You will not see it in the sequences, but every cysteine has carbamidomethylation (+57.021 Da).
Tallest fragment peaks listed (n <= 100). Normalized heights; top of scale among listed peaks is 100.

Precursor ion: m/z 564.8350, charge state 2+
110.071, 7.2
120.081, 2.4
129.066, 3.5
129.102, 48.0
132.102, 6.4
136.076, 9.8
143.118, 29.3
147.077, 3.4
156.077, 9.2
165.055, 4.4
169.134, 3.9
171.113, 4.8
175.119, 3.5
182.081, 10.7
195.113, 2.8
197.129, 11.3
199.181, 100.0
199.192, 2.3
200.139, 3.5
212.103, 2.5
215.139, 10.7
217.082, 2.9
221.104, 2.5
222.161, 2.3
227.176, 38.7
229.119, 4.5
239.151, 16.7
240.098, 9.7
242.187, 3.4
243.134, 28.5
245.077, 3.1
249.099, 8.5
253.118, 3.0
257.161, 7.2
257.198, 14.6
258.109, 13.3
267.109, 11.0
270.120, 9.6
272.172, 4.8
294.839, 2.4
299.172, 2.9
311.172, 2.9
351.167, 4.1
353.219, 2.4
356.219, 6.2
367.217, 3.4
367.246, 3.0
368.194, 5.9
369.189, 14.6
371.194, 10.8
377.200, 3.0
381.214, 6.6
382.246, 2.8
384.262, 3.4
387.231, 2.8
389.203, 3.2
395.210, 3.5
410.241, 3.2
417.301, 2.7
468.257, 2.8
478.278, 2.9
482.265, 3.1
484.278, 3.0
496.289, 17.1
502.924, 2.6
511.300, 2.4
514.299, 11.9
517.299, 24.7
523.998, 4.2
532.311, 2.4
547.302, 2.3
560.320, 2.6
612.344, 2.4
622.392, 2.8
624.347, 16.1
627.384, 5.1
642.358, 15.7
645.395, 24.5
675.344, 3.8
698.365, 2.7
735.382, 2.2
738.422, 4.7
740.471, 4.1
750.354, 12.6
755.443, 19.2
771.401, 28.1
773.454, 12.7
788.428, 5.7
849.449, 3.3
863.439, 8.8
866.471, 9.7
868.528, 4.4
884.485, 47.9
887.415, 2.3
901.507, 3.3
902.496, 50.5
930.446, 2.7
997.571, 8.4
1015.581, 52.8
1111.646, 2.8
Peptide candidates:
- LLEQKKQEL - 99%
Modifications: none
Formula: C50H89N13O16
Monoisotopic mass: 1127.6550 Da
Mass error: +0.4 ppm
Bond coverage: 8 of 8
Precursor neutral mass: 1127.655 Da
Peptide ends: one end was not made by the enzyme
Order taken from the database: none
Explained peaks: y1 132.10; a2 199.18; b2 227.18; int(EQ-H2O) 240.10; y2-H2O 243.13; int(QK) 257.16; int(KK) 257.20; int(EQ) 258.11; b3 356.22; y3-H2O 371.19; y6 2+ 387.23; y3 389.20; b4 484.28; int(EQKK) 514.30; y4 517.30; y5-H2O 627.38; y5 645.40; b6 740.47; y6-H2O 755.44; y6 773.45; b7 868.53; y7-H2O 884.49; y7 902.50; b8 997.57; y8 1015.58

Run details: The sample under study is from Caenorhabditis elegans. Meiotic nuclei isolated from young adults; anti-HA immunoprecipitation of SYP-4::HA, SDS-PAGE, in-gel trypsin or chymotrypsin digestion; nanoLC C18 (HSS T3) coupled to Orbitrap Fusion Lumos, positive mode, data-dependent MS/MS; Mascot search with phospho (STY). Experimental condition: strain: syp-4::ha(ie29); gfp::cosa-1(meIs8); genotype: HA-tagged SYP-4, GFP-tagged COSA-1; material: meiotic nuclei from germline; time: young adult (48 hours after L1); medium: peptone-enriched nematode growth medium with E. coli OP50; treatment: bait: anti-HA antibody (SYP-4::HA); extract: anti-HA immunoprecipitation, in-gel digestion. Digestion of the proteins employed chymotrypsin.